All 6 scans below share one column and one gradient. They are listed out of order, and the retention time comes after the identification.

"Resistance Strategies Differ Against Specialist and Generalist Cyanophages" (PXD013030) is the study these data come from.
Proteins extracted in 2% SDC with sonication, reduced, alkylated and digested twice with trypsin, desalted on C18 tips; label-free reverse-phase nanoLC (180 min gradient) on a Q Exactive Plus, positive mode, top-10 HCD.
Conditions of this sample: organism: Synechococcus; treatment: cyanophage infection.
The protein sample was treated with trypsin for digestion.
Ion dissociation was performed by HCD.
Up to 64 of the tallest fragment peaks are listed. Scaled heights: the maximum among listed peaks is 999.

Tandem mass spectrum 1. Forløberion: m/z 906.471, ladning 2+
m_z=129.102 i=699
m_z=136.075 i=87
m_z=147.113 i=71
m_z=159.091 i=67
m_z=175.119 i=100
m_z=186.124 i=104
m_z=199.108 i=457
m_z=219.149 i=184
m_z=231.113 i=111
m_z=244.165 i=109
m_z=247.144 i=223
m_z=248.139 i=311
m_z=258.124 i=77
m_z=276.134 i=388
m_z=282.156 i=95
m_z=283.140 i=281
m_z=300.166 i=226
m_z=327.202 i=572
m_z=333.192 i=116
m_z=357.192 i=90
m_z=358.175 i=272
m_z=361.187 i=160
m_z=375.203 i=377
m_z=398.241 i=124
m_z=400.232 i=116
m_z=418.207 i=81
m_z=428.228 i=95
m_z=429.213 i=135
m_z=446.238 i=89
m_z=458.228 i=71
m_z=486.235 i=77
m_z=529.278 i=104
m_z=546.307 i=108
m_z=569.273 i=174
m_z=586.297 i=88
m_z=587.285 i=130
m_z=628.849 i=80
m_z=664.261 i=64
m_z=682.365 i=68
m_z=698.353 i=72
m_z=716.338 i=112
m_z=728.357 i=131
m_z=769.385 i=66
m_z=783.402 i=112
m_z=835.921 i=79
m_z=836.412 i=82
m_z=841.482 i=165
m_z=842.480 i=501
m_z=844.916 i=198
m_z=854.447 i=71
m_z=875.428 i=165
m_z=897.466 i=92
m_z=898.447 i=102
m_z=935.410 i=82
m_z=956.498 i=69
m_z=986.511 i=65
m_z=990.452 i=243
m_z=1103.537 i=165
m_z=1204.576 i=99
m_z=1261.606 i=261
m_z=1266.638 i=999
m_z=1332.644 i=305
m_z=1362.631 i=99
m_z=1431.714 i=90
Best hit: FVNGKPSALEATYTWK 0.99
Ions assigned: y1-H2O = 129.10, imm(Y) = 136.08, y1 = 147.11, imm(W) = 159.09, a2 = 219.15, b2 = 247.14, int. NGK = 300.17, y2 = 333.19, b3 = 361.19, b4 = 418.21, b5-NH3 = 529.28, b5 = 546.31, y5 = 698.35, y6 = 769.39, y14²⁺ = 783.40, prec-H2O²⁺ = 897.47, y11 = 1266.64
Elution time: 133.7 minutes

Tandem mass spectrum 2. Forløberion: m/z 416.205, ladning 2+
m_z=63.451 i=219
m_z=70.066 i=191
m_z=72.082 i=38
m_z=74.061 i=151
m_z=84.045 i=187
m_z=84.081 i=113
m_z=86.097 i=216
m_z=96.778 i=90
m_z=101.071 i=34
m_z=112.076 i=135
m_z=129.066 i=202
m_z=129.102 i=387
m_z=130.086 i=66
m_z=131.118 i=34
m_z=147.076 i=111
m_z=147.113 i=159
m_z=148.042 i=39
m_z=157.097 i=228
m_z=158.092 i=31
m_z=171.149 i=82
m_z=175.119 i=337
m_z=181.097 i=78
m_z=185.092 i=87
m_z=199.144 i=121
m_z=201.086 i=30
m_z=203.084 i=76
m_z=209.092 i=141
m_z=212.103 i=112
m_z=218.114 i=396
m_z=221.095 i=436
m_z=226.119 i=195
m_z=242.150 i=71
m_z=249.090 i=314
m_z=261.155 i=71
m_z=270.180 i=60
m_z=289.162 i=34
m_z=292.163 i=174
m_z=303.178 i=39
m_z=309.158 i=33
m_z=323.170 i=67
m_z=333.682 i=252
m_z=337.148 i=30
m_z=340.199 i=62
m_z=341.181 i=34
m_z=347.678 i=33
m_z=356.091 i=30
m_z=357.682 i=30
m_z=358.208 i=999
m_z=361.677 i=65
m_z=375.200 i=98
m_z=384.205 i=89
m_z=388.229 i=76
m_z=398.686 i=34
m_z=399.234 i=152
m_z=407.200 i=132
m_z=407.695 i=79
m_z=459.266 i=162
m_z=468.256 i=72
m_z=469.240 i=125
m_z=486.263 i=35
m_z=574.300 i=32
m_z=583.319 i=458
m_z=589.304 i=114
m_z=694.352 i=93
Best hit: M[Oxidation]TPQPNK 0.99
Ions assigned: imm(P) = 70.07, imm(T) = 74.06, imm(Q-NH3) = 84.05, imm(K-NH3) = 84.08, imm(Q) = 101.07, y1-H2O = 129.10, y1-NH3 = 130.09, y1 = 147.11, b2-CH4SO = 185.09, a2 = 221.10, b2 = 249.09, y2 = 261.16, y5²⁺ = 292.16, int. PQP = 323.17, y6-H2O²⁺ = 333.68, y3-H2O = 340.20, y3-NH3 = 341.18, y3 = 358.21, prec-CH4SO²⁺ = 384.21, prec-H2O²⁺ = 407.20, prec-NH3²⁺ = 407.70, y4-H2O = 468.26, y4-NH3 = 469.24, y4 = 486.26, y5 = 583.32
Elution time: 40.6 minutes

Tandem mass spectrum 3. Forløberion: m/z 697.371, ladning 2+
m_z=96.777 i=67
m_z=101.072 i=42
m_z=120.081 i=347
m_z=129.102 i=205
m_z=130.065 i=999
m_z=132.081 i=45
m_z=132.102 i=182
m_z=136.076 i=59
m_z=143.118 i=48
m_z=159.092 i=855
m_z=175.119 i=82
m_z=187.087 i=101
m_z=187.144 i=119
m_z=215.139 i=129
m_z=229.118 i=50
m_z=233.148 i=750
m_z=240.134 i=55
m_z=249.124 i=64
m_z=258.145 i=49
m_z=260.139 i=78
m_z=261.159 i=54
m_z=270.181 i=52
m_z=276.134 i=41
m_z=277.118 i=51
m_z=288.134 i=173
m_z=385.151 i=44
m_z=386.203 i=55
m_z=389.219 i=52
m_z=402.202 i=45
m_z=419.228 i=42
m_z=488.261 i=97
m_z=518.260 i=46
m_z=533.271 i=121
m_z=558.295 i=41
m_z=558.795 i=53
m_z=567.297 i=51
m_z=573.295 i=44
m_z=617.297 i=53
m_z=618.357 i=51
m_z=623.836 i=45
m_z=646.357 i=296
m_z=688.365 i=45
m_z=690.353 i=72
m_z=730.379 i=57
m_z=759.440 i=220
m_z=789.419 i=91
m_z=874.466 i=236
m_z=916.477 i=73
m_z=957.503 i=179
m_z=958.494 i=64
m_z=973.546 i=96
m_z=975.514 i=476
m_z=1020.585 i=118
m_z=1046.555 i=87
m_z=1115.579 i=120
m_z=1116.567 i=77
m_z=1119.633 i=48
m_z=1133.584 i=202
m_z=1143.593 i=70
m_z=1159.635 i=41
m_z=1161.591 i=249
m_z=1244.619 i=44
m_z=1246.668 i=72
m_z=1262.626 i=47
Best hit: KEGAFILDTWTL 0.99
Ions assigned: imm(F) = 120.08, y1 = 132.10, imm(W) = 159.09, y2-H2O = 215.14, int. LD = 229.12, y2 = 233.15, b2-H2O = 240.13, b2 = 258.15, int. TW-CO = 260.14, int. FI = 261.16, int. GAF = 276.13, int. TW = 288.13, b4 = 386.20, int. GAFI = 389.22, y3 = 419.23, b9²⁺ = 488.26, b5 = 533.27, y5-H2O = 617.30, a6 = 618.36, b6 = 646.36, prec-H2O²⁺ = 688.37, y6-H2O = 730.38, b7 = 759.44, b8 = 874.47, b9-H2O = 957.50, b9-NH3 = 958.49, b9 = 975.51, b10-H2O = 1143.59, b10 = 1161.59, b11-H2O = 1244.62
Elution time: 213.9 minutes

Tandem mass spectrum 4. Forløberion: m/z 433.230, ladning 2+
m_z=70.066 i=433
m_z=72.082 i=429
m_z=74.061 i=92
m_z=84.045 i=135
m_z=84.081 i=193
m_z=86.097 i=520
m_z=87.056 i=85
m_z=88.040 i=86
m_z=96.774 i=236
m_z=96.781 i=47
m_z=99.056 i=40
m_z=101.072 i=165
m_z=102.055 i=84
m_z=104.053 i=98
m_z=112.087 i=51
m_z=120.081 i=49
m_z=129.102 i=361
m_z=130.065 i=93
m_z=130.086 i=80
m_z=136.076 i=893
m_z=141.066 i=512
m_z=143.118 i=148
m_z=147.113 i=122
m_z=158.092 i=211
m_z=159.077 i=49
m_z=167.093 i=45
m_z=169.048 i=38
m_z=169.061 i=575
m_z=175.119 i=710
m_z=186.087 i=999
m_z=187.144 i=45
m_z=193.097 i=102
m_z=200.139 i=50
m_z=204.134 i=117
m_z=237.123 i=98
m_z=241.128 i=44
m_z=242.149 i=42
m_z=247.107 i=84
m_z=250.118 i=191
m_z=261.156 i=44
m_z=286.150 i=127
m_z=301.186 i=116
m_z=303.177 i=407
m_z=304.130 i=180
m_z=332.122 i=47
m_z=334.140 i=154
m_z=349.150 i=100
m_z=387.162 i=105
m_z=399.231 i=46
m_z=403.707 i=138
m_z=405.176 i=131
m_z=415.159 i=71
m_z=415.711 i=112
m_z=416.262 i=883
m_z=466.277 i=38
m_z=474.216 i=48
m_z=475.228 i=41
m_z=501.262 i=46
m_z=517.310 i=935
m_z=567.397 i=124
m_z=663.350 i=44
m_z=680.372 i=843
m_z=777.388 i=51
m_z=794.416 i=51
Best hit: ANYTIQR 0.99
Ions assigned: imm(T) = 74.06, imm(Q-NH3) = 84.05, imm(L/I) = 86.10, imm(N) = 87.06, imm(Q) = 101.07, imm(R-NH3) = 112.09, imm(Y) = 136.08, a2 = 158.09, b2-NH3 = 169.06, y1 = 175.12, b2 = 186.09, int. IQ = 242.15, y2-NH3 = 286.15, y2 = 303.18, b3-NH3 = 332.12, b3 = 349.15, y3-NH3 = 399.23, y3 = 416.26, y4 = 517.31, y5-NH3 = 663.35, y5 = 680.37, y6-NH3 = 777.39, y6 = 794.42
Elution time: 61.0 minutes

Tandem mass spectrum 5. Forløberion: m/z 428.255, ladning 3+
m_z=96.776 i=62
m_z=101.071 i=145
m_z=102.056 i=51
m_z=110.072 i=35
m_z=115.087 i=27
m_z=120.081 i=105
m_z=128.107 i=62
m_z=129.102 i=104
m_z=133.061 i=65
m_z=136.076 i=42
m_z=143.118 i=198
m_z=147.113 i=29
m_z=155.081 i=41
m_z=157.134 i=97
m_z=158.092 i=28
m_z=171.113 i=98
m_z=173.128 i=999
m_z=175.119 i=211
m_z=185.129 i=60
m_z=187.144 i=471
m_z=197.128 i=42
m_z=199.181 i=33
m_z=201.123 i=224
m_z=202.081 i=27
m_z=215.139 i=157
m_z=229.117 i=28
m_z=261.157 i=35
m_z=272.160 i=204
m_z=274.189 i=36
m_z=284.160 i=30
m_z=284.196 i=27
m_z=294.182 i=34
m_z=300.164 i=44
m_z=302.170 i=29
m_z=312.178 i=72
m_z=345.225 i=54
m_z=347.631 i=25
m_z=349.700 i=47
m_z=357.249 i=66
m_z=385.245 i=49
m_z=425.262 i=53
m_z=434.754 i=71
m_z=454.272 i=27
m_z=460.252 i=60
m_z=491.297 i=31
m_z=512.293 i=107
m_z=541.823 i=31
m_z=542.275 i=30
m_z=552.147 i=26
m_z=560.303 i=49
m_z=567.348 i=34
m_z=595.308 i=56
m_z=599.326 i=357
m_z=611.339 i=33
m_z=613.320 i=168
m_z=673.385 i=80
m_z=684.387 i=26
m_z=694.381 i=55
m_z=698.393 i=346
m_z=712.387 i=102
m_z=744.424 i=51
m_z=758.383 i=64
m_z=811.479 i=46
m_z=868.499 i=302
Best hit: TVTLGIVSSLHR 0.99
Ions assigned: imm(H) = 110.07, int. LG-CO = 143.12, y1-NH3 = 158.09, int. LG = 171.11, a2 = 173.13, y1 = 175.12, int. TL-CO = 187.14, int. TL-H2O = 197.13, b2 = 201.12, int. TL = 215.14, int. TLG = 272.16, b3-H2O = 284.16, int. LGI = 284.20, y5²⁺ = 300.16, b3 = 302.17, y2 = 312.18, y6²⁺ = 349.70, int. TLGI = 385.25, y3 = 425.26, y8²⁺ = 434.75, y9²⁺ = 491.30, y4 = 512.29, y10²⁺ = 541.82, b6-H2O = 567.35, y5 = 599.33, y6 = 698.39, y7 = 811.48, y8 = 868.50
Elution time: 136.0 minutes

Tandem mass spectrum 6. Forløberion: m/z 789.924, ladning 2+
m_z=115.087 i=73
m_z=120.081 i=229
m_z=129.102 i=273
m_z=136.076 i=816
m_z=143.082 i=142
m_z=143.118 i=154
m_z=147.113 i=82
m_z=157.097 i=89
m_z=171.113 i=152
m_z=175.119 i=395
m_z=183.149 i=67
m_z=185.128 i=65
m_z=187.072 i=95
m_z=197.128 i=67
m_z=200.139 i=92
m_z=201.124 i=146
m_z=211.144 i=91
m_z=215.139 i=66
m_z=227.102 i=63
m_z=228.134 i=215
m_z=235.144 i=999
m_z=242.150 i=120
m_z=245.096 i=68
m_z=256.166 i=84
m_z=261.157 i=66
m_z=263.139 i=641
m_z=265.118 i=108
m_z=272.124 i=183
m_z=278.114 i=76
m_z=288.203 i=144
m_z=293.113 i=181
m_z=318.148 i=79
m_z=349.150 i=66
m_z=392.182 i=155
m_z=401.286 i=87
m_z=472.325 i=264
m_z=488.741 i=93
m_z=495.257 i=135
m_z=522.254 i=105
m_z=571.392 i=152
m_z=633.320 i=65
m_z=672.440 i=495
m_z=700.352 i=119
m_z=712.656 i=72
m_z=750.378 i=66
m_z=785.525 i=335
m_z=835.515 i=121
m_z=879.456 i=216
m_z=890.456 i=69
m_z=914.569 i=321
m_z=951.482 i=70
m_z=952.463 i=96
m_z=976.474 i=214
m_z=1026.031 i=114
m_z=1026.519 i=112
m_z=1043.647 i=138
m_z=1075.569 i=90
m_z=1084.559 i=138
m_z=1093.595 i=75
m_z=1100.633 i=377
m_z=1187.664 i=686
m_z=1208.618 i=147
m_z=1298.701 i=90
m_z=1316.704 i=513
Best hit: VYESGEEITVALLR 0.99
Ions assigned: imm(Y) = 136.08, int. VA-CO = 143.12, int. VA = 171.11, y1 = 175.12, int. AL = 185.13, int. GE = 187.07, int. IT-H2O = 197.13, int. TV = 201.12, int. IT = 215.14, a2 = 235.14, b2 = 263.14, int. YE-CO = 265.12, y2 = 288.20, int. YE = 293.11, b3 = 392.18, y3 = 401.29, y4 = 472.33, y5 = 571.39, y6 = 672.44, y7 = 785.53, y8 = 914.57, y10 = 1100.63, y11 = 1187.66, y12-H2O = 1298.70, y12 = 1316.70
Elution time: 178.6 minutes